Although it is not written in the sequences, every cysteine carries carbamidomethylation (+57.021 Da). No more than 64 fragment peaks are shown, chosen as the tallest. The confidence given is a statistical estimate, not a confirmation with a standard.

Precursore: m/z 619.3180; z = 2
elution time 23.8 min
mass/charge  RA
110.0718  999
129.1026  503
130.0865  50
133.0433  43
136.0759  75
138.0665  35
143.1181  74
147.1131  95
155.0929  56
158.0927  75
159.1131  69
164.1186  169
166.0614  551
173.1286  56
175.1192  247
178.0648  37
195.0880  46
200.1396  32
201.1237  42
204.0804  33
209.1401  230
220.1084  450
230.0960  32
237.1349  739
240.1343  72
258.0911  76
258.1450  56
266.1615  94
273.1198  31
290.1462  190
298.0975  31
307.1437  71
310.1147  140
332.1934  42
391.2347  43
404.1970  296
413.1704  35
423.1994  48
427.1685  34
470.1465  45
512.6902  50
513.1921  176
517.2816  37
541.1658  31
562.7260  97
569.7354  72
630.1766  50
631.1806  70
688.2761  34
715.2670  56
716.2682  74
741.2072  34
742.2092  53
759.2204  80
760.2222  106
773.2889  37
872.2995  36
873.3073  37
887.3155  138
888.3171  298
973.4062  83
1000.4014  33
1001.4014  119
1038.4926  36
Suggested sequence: AKGETAYLPCK
Conf.: 90%
Molecular formula: C54H88N14O17S; Calculated monoisotopic mass: 1236.6173 Da; Precursor mass error: +3.4 ppm; Cleavages seen: 5 of 10; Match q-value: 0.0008; Protein: Coxsackievirus and adenovirus receptor homolog (Cxadr, P97792); Protein positions: 32-42
Annotation:
129.1026  y1-H2O
130.0865  y1-NH3
133.0433  imm(C(cam))
136.0759  imm(Y)
147.1131  y1
200.1396  b2
240.1343  b3-NH3
307.1437  y2
404.1970  y3
517.2816  y4
1038.4926  y9

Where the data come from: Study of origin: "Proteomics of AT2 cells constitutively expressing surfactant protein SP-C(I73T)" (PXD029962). Derived from Mus musculus. The sample was digested using trypsin. Precursors were fragmented using HCD; instrument: Q Exactive HF.